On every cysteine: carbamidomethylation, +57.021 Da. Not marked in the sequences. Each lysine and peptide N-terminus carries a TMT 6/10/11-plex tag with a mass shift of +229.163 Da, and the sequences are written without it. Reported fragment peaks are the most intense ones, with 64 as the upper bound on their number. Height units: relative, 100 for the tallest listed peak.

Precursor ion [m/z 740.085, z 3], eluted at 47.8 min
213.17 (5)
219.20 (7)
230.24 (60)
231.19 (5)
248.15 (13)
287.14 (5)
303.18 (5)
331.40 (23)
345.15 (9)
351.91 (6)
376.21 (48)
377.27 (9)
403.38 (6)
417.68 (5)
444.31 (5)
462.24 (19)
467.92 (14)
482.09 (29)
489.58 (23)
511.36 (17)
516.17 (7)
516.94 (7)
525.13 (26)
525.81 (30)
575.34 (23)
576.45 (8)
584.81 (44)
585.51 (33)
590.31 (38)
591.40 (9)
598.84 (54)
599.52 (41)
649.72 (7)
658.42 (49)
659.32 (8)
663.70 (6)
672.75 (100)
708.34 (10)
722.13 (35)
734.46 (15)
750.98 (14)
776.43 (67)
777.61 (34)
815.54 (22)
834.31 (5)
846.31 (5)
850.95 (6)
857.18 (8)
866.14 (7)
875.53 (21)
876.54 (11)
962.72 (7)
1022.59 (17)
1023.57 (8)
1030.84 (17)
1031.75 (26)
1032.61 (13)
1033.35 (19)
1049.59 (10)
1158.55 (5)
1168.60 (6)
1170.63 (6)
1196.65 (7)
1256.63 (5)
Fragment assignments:
- 376.21: y1
- 590.31: y3
- 776.43: y5
- 875.53: y6
- 1022.59: y7
- 585.51: y8^2+
- 1256.63: y9
- 345.15: b1
- 351.91: b2^2+
- 1049.59: b5
- 525.13: b5^2+
- 1196.65: b6
- 598.84: b6^2+
- 672.75: b7^2+
- 722.13: b8^2+
- 377.27: y1 isotope
- 591.40: y3 isotope
- 777.61: y5 isotope
- 876.54: y6 isotope
- 1023.57: y7 isotope
Best candidate: DKMESFFVGETLK (99%)
PTMs: only the fixed ones
Intensity explained: 45%
Source protein: Endoplasmic reticulum mannosyl-oligosaccharide 1,2-alpha-mannosidase (Man1b1, A2AJ15)
Location: 613-625
Observed mass: 2217.233 Da

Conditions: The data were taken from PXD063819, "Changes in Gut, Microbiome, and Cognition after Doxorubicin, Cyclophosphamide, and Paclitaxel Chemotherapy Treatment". The sample analysed here came from Mus musculus. The digesting enzyme was trypsin. Data acquired on Orbitrap Eclipse. Low-resolution MS/MS; allow 0.5 m/z on fragment masses.